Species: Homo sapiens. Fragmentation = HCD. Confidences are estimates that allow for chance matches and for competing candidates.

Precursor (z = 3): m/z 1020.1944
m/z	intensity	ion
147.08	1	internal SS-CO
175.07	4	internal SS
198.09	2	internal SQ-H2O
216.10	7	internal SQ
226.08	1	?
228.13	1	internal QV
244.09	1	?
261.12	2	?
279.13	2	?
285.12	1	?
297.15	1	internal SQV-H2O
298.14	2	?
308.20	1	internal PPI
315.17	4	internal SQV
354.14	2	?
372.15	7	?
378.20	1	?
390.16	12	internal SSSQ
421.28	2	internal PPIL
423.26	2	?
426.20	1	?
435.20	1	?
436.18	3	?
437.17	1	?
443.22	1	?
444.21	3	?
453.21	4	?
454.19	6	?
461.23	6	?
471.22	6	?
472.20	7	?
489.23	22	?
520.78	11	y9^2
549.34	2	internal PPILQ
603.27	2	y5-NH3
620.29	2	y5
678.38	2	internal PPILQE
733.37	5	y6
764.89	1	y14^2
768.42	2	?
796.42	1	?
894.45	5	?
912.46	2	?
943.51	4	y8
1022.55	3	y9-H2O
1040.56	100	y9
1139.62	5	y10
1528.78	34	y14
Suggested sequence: (carb)-TEPSVILSKSDSDKSSSQVPPILQETDK
ID confidence: 60%